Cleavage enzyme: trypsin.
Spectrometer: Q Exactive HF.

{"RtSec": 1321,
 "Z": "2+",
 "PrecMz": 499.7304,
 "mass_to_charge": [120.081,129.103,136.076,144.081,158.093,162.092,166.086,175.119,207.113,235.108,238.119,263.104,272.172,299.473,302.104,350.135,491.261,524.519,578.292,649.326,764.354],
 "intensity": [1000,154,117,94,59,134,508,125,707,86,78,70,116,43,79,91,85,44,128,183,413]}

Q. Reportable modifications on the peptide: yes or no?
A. No modification to report.

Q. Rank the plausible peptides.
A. SFDASTQSR (almost certain, 99%)

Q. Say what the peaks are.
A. 175.119 (y1); 491.261 (y4); 578.292 (y5); 649.326 (y6); 764.354 (y7); 235.108 (b2); 350.135 (b3); 158.093 (y1-NH3); 207.113 (a2); 263.104 (internal FD); 120.081 (immonium F)

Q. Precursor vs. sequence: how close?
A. The error is -0.2 ppm relative to the theoretical m/z of 499.7305.

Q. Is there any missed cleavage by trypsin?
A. Missed sites: 0.

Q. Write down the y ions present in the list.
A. y1, y4, y5, y6 and y7.